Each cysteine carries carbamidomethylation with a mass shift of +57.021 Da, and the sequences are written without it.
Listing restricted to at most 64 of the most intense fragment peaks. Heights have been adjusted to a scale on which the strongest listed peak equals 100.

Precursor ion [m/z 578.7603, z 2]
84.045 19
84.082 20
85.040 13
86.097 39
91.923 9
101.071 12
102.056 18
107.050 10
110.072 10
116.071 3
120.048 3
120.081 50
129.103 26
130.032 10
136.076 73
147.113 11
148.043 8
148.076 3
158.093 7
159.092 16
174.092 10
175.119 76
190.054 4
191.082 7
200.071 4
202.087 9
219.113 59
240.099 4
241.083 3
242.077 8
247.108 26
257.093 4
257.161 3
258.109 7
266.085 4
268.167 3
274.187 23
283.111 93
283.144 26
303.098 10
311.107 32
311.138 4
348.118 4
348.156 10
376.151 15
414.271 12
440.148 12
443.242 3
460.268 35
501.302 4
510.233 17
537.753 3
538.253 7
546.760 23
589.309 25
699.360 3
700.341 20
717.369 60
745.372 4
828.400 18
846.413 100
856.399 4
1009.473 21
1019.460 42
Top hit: M[Oxidation]YEQEWVR (firm)
Formula: C51H73N13O16S | Monoisotopic mass: 1155.5019 Da | Precursor error: +3.6 ppm | Intensity explained: 61% | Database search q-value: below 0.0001 | Precursor neutral mass: 1155.506 Da
Assignments: 846.413 is y6 | 283.111 is a2 | 175.119 is y1 | 136.076 is Imm-Y | 717.369 is y5 | 460.268 is y3 | 311.107 is b2 | 247.108 is b2-CH4SO | 589.309 is y4 | 274.187 is y2 | 546.760 is prec-CH4SO²⁺ | 1009.473 is y7 | 700.341 is y5-NH3 | 84.045 is Imm-E-H2O | 102.056 is Imm-E | 828.400 is y6-H2O | 159.092 is Imm-W | 376.151 is b3-CH4SO | 440.148 is b3 | 101.071 is Imm-Q | 258.109 is EQ internal | 158.093 is y1-NH3 | 240.099 is EQ-H2O internal | 120.048 is a1 | 699.360 is y5-H2O | 257.161 is y2-NH3 | 443.242 is y3-NH3

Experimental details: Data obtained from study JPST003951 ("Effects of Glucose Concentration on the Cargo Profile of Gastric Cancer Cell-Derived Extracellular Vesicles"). This one is from Mus musculus. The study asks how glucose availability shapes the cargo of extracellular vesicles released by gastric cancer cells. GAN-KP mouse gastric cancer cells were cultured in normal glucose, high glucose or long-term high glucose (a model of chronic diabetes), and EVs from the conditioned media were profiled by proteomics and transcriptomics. The sample: strain: GAN-KP gastric cancer cells; material: extracellular vesicles from conditioned medium. Peptides were produced with trypsin as the protease. Source instrument: Q Exactive.